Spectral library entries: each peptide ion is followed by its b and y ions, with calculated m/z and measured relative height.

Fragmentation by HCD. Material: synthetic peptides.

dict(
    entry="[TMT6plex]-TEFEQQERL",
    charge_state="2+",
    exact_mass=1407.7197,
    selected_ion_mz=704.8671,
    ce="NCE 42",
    msms={132.102: (5, "y1"), 288.203: (51, "y2"), 331.218: (39, "b1"), 417.246: (10, "y3"), 460.260: (100, "b2"), 545.304: (9, "y4"), 607.329: (72, "b3"), 639.320: (11, "b8 2+"), 673.363: (29, "y5"), 736.371: (80, "b4"), 802.405: (8, "y6"), 864.430: (31, "b5"), 949.474: (18, "y7"), 992.489: (9, "b6"), 1078.516: (11, "y8"), 1121.531: (13, "b7")}
)

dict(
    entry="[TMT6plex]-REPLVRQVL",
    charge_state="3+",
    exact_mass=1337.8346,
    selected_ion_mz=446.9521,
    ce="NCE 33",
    msms={132.102: (33, "y1"), 193.639: (33, "b1 2+"), 258.161: (100, "b2 2+"), 363.229: (11, "b4 2+"), 412.763: (22, "b5 2+"), 490.814: (44, "b6 2+"), 515.330: (11, "y4"), 614.398: (44, "y5"), 824.519: (78, "b5")}
)

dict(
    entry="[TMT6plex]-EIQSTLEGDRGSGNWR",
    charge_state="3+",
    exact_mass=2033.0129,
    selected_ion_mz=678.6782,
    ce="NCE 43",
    msms={175.119: (84, "y1"), 359.213: (100, "b1"), 361.198: (18, "y2"), 416.712: (43, "y7 2+"), 472.297: (63, "b2"), 474.226: (5, "y8 2+"), 475.241: (4, "y3"), 502.736: (26, "y9 2+"), 532.263: (12, "y4"), 600.355: (47, "b3"), 619.295: (10, "y5"), 623.800: (2, "y11 2+"), 674.324: (2, "y12 2+"), 676.316: (44, "y6"), 687.387: (27, "b4"), 717.840: (5, "y13 2+"), 781.869: (4, "y14 2+"), 788.435: (25, "b5"), 832.417: (4, "y7"), 837.418: (8, "b14 2+"), 838.411: (13, "y15 2+"), 901.519: (5, "b6"), 930.458: (9, "b15 2+"), 1030.562: (6, "b7"), 1202.610: (4, "b9")}
)

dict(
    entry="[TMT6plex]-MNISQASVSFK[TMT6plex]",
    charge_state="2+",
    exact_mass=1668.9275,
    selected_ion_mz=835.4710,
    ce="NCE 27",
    msms={361.211: (85, "b1"), 376.276: (90, "y1"), 475.254: (83, "b2"), 523.344: (43, "y2"), 588.338: (86, "b3"), 610.376: (100, "y3"), 675.370: (38, "b4"), 709.445: (28, "y4"), 796.477: (60, "y5"), 803.428: (45, "b5"), 867.514: (50, "y6"), 874.465: (42, "b6"), 961.497: (23, "b7"), 995.572: (20, "y7"), 1060.566: (21, "b8"), 1082.604: (56, "y8"), 1147.598: (16, "b9"), 1294.666: (6, "b10"), 1309.731: (19, "y10")}
)

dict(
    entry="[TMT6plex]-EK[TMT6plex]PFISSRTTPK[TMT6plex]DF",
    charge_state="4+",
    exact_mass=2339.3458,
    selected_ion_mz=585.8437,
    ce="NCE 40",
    msms={166.086: (10, "y1"), 281.113: (9, "y2"), 358.739: (100, "b2 2+"), 359.213: (47, "b1"), 368.216: (22, "y4 2+"), 407.265: (8, "b3 2+"), 418.739: (3, "y5 2+"), 468.619: (25, "b8 3+"), 480.800: (81, "b4 2+"), 502.301: (5, "b9 3+"), 535.984: (8, "b10 3+"), 537.342: (75, "b5 2+"), 568.335: (5, "b11 3+"), 580.858: (45, "b6 2+"), 590.830: (5, "y8 2+"), 624.374: (22, "b7 2+"), 634.346: (17, "y9 2+"), 638.371: (16, "y3"), 661.387: (23, "y13 3+"), 690.888: (12, "y10 2+"), 702.424: (5, "b8 2+"), 716.471: (6, "b2"), 735.424: (95, "y4"), 764.422: (8, "y11 2+"), 803.472: (6, "b10 2+"), 812.948: (34, "y12 2+"), 836.472: (13, "y5"), 937.519: (14, "y6"), 1380.768: (4, "y10")}
)